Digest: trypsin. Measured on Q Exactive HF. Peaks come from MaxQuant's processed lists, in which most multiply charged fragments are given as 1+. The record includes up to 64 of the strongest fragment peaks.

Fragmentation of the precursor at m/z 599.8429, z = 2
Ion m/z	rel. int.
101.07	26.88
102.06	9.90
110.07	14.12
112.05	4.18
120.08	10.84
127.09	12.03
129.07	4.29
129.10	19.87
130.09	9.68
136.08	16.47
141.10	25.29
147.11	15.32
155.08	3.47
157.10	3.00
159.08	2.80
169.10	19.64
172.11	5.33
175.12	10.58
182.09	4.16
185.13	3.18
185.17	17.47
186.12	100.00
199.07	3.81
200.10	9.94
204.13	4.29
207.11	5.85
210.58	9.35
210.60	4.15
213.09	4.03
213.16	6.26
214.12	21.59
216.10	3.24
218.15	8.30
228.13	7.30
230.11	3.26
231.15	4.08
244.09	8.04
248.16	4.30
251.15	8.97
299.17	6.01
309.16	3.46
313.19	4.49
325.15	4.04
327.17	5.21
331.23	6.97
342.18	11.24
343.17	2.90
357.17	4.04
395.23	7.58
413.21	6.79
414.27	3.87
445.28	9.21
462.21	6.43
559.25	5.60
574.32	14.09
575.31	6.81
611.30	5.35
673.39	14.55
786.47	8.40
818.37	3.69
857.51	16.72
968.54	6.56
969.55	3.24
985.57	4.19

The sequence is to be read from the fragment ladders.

At charge 2+, a precursor m/z of 599.8429 gives a neutral mass of 1197.671 Da.

y series read C-terminus first; origin at water plus a proton (19.018):
y1 147.11: +128.09 = K
y2 218.15: +71.04 = A
y3 331.23: +113.08 = L/I
y4 445.28: +114.05 = N
y5 574.32: +129.04 = E
y6 673.39: +99.07 = V
y7 786.47: +113.08 = L/I
y8 857.51: +71.04 = A
y9 985.57: +128.06 = Q
Last y ion to whole peptide (MH+): 213.11 = a gap (could be G + R, or N + V, in either order)

The b ions, taken from the N-terminus, build up from a proton (1.007):
b2 214.12: +213.11 = a gap (could be G + R, or N + V, in either order)
b3 342.18: +128.06 = Q
b4 413.21: +71.03 = A

Together the steps give [213.11 Da]QALVENLAK, with each open stretch written as its mass. L is written for L/I.

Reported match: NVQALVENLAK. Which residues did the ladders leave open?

- NV: calculated 213.111, observed 213.11
The whole peptide comes to 1197.672 Da, against 1197.671 measured.

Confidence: confident
Ion assignments:
* 101.07 = imm(Q)
* 102.06 = imm(E)
* 129.10 = y1-H2O+
* 130.09 = y1-NH3+
* 147.11 = y1+
* 172.11 = int. QA-CO
* 185.13 = int. AL
* 185.17 = int. LV-CO
* 186.12 = a2+
* 200.10 = int. QA
* 213.16 = int. LV
* 214.12 = b2+
* 216.10 = int. EN-CO
* 218.15 = y2+
* 228.13 = int. VQ
* 244.09 = int. EN
* 299.17 = int. VQA
* 313.19 = int. QAL
* 325.15 = b3-NH3+
* 331.23 = y3+
* 342.18 = b3+
* 357.17 = int. ENL
* 413.21 = b4+
* 445.28 = y4+
* 574.32 = y5+
* 673.39 = y6+
* 786.47 = y7+
* 857.51 = y8+
* 968.54 = y9-NH3+
* 985.57 = y9+